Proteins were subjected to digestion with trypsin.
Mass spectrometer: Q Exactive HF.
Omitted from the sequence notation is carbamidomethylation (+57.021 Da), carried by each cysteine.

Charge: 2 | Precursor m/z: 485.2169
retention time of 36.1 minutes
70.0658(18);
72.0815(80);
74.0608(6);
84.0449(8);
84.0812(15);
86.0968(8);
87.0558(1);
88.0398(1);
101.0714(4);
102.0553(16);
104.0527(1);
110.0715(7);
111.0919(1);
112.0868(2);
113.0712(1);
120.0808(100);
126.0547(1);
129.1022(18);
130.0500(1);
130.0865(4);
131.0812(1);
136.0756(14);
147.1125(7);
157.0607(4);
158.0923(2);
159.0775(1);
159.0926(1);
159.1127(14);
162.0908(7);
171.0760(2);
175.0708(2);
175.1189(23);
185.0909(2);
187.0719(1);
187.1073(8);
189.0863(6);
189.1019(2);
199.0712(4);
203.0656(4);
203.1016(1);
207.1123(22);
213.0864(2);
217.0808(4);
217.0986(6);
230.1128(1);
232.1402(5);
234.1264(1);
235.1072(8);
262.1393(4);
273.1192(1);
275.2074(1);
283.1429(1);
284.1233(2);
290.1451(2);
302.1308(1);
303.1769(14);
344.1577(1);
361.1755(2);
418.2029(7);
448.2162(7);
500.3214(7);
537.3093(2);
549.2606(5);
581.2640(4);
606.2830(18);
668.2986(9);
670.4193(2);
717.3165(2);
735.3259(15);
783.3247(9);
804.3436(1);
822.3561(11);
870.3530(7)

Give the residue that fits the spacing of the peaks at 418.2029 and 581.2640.
Observed difference: 163.0611. Matching residue: tyrosine (Y). Residue mass: 163.0633.

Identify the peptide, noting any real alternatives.
VSDSYDAGR
Assignment confidence: firm

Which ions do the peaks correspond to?
72.0815 [V immonium] | 88.0398 [D immonium] | 112.0868 [R-NH3 immonium] | 136.0756 [Y immonium] | 158.0923 [y_1-NH3] | 159.1127 [a_2] | 175.1189 [y_1] | 187.1073 [b_2] | 232.1402 [y_2] | 284.1233 [b_3-H2O] | 302.1308 [b_3] | 303.1769 [y_3] | 418.2029 [y_4] | 581.2640 [y_5] | 668.2986 [y_6] | 783.3247 [y_7] | 870.3530 [y_8]
Probably mixed in: FSEGTSADR (2+), giving 235.1072 [b_2] | 290.1451 [y_2] | 448.2162 [y_4] | 549.2606 [y_5] | 606.2830 [y_6] | 735.3259 [y_7] | 822.3561 [y_8]